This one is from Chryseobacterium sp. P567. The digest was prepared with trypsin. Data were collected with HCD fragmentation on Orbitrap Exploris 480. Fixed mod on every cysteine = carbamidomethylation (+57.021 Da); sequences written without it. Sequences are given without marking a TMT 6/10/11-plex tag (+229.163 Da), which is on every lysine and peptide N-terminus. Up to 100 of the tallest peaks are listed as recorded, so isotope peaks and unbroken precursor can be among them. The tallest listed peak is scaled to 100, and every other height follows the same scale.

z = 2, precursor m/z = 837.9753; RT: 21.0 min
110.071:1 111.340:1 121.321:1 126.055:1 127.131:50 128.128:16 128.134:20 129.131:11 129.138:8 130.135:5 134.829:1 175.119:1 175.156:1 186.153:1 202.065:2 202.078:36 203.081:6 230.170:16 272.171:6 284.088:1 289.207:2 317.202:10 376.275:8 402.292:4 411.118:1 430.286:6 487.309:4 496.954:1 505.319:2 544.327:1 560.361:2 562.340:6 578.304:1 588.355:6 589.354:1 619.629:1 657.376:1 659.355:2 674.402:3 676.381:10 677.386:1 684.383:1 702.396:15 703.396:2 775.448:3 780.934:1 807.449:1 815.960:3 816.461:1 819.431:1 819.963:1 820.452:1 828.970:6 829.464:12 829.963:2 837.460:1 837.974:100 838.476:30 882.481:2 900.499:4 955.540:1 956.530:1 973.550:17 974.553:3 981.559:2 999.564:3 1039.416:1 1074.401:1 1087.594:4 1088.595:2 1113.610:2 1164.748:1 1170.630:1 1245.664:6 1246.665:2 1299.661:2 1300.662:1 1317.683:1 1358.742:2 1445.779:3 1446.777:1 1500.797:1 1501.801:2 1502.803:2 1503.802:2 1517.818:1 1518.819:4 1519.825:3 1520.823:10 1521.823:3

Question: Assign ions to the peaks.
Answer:
ion	m/z
reporter	127.131
reporter	128.128
reporter	128.134
reporter	129.131
reporter	129.138
reporter	130.135
intact tag	230.170
a1	289.207
b1	317.202
y1	376.275
a2	402.292
b2	430.286
b3	487.309
y2	505.319
y3-18	544.327
a4	560.361
y3	562.340
b4	588.355
b4 M+1	589.354
y4-17	659.355
a5	674.402
y4	676.381
y4 M+1	677.386
b5-18	684.383
b5	702.396
b5 M+1	703.396
y5	775.448
precursor-18^2	828.970
precursor-17^2	829.464
precursor-17^2 M+1	829.963
precursor^2	837.974
precursor^2 M+1	838.476
b7-18	882.481
b7	900.499
y7-18	955.540
y7-17	956.530
y7	973.550
y7 M+1	974.553
b8-18	981.559
b8	999.564
y8	1087.594
y8 M+1	1088.595
b9	1113.610
b10	1170.630
y10	1245.664
y10 M+1	1246.665
y11	1358.742

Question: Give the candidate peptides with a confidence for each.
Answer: SIGTNPTVNGEK
How sure: almost certain

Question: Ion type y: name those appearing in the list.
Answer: y1, y2, y3, y4, y5, y7, y8, y10 and y11.